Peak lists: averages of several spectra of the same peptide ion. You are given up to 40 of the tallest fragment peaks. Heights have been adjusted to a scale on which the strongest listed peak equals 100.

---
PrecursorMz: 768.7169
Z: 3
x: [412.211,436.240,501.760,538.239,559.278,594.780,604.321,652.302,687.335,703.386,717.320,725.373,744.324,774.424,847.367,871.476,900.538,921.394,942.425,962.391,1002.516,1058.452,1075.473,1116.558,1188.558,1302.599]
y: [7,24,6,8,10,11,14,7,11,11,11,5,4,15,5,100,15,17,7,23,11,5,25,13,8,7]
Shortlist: {"SPNLFQC(cam)DLLNMPAVSQLEK": "secure, 99%"}
Modified residues: carbamidomethylation on C7
Formula: C100H162N26O32S2
Calculated mass: 2303.1290 Da
Matched intensity: 78%
Bond coverage: 12 of 19
Stretches of unproven order: S1-L4, S16-K20
Peak identities: y5 at 604.321 | y6 at 703.386 | y7 at 774.424 | y8 at 871.476 | y8 2+ at 436.240 | y9 at 1002.516 | y9 2+ at 501.760 | y10 at 1116.558 | b4 at 412.211 | b5 at 559.278 | b6 at 687.335 | b7 at 847.367 | b8 at 962.391 | b9 at 1075.473 | b10 at 1188.558 | b11 at 1302.599 | b9-NH3 at 1058.452

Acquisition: Biological source: Zea mays. Fragmentation = CID.